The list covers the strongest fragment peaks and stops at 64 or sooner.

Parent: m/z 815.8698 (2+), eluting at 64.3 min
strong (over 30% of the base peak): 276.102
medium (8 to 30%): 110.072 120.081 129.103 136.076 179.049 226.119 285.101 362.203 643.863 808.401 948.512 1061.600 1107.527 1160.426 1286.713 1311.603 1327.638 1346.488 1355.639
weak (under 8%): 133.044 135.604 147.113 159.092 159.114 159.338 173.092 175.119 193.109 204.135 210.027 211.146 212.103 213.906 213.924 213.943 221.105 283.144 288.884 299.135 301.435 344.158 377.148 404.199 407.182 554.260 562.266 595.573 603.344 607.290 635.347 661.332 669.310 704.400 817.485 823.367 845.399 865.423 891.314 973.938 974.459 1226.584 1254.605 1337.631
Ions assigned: y1 = 179.049, y2 = 276.102, y3 = 377.148, b4 = 562.266, b5 = 661.332, b6 = 808.401, b7 = 865.423, b9 = 1107.527, b9++ = 554.260, b10 = 1254.605, b11 = 1355.639, b11-H2O = 1337.631, b11-H2O++ = 669.310, a11 = 1327.638, imm. F = 120.081, imm. C(cam) = 133.044
Best candidate: RFEEVFGNQFTPC[Carbamidomethyl]
How sure: very high, 99%
Theoretical neutral mass: 1629.7246 Da
Error: +0.3 ppm
Matched intensity: 40%
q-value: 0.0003
Source protein: Trifunctional enzyme subunit alpha, mitochondrial (hadhab, A3KMH5)
Residues: 735-747
Measured neutral mass: 1629.725 Da
Residues whose order the peaks leave open: R1-E4, N8-Q9

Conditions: The sample derives from Danio rerio. Enzymatic digestion was performed using trypsin. The fragmentation method was HCD, and the measurements were made on Q Exactive HF.